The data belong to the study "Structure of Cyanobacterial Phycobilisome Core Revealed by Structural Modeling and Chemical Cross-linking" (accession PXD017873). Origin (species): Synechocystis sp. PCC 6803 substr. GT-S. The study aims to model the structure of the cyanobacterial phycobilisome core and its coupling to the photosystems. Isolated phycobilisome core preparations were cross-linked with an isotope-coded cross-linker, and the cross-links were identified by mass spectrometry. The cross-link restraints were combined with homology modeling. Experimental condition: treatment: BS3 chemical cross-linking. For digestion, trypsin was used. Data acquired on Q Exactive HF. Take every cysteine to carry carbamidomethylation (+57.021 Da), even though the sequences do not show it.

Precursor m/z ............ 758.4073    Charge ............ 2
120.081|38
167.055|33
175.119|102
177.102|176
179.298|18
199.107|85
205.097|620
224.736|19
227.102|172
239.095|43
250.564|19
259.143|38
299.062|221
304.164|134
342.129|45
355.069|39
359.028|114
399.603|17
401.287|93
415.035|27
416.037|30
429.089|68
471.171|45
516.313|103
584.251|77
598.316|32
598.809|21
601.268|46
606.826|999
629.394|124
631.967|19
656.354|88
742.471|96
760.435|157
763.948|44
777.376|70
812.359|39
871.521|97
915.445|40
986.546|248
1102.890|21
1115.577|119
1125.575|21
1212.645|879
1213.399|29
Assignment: GFVPEDELIDILR (confidence 99%)
Formula: C69H110N16O22
Monoisotopic mass: 1514.7981 Da
Error: +1.3 ppm
Bond coverage: 10 of 12
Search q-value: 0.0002
From protein: Slr0907 protein (slr0907, Q55374)
Position in protein: 261-273
Species: Synechocystis sp.
Measured neutral mass: 1514.800 Da
What each peak is: 120.081: imm(F) | 175.119: y(1) | 177.102: a(2) | 199.107: PE-CO internal | 205.097: b(2) | 227.102: PE internal | 304.164: b(3) | 342.129: PED internal | 401.287: y(3) | 471.171: PEDE internal | 516.313: y(4) | 584.251: PEDEL internal | 598.316: y(10)-NH3(2+) | 606.826: y(10)(2+) | 629.394: y(5) | 656.354: y(11)(2+) | 742.471: y(6) | 871.521: y(7) | 986.546: y(8) | 1115.577: y(9) | 1212.645: y(10)